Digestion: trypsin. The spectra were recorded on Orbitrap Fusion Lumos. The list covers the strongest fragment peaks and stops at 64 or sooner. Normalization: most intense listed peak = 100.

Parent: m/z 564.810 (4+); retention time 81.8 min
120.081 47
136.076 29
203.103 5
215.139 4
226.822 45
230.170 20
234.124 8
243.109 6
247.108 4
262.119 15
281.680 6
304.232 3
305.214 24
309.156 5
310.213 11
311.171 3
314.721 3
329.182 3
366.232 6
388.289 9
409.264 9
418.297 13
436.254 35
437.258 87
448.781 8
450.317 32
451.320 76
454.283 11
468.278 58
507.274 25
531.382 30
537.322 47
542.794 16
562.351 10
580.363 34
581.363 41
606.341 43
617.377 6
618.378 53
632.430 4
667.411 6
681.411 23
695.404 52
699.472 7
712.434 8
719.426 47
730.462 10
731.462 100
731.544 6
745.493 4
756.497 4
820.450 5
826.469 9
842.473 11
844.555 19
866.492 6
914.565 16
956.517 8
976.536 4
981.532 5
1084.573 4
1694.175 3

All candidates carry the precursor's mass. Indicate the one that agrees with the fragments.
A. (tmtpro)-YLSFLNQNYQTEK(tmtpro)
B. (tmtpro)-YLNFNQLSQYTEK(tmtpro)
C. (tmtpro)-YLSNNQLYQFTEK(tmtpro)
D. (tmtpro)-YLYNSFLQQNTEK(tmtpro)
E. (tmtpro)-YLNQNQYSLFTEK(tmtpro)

B fits best. The b and y ions that match come to 5 for A, 9 for B, 5 for C, 5 for D and 6 for E.

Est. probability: 0.99
Peak annotations:
120.081 F immonium
136.076 Y immonium
281.680 y(2)-H2O^2
305.214 tag ion
311.171 int QLS-H2O
329.182 int QLS
451.320 y(1)
468.278 b(1)
562.351 y(2)-H2O
580.363 y(2)
581.363 b(2)
667.411 a(3)
681.411 y(3)
695.404 b(3)
826.469 y(4)-H2O
842.473 b(4)
956.517 b(5)
1084.573 b(6)
Further peaks fit a co-eluting peptide: (tmtpro)-SDVLFNFNK(tmtpro) (3+), giving b(2) 507.274, b(3) 606.341, y(3) 712.434, b(4) 719.426, b(5) 866.492